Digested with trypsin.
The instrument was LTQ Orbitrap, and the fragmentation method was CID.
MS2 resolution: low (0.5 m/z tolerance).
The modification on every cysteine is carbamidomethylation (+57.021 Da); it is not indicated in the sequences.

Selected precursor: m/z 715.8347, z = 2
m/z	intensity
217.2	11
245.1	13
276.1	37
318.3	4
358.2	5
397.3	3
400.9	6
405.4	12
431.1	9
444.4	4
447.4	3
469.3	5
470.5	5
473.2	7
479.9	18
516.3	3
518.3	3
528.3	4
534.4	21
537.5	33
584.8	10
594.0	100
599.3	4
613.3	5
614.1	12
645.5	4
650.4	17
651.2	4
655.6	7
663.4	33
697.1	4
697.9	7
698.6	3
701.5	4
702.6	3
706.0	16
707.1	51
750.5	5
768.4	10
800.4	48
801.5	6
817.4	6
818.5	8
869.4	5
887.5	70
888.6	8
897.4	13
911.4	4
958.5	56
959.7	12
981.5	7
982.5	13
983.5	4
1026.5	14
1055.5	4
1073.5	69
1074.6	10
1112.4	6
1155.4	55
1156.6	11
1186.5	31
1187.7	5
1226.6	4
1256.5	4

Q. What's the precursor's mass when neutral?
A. Mass (neutral) 1429.655 Da, computed as (m/z − 1.00728) × 2.

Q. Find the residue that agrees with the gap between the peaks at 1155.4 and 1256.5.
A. Observed 101.1, residue mass 101.0, matched to threonine (T).

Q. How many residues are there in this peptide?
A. Residue count: 12.

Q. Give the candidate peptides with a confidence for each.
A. MLIDASHEEETR
Reliability: high

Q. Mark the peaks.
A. y10 2+ 594.0; y7 887.5; y9 1073.5; y8 958.5; b10 1155.4; precursor-H2O 2+ 707.1; y6 800.4; y2 276.1; y5 663.4; y9 2+ 537.5; y10 1186.5; y4 534.4; y8 2+ 479.9; y11 2+ 650.4; b9 1026.5; b2 245.1; b8 897.4; y3 405.4; b10 isotope 1156.6; a2 217.2; y9 isotope 1074.6; y10-H2O 2+ 584.8; b7 768.4; y7 isotope 888.6; b4 473.2; y6 isotope 801.5; y6 2+ 400.9; b7-H2O 750.5; y10 isotope 1187.7; b6-H2O 613.3; b3 358.2; y9-H2O 1055.5; y7 2+ 444.4; b11 1256.5

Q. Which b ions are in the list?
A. b2, b3, b4, b7, b8, b9, b10 and b11.

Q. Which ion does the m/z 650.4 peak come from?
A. The peak at m/z 650.4 is assigned to y11 2+, which represents the last 11 residues (LIDASHEEETR), charge 2+.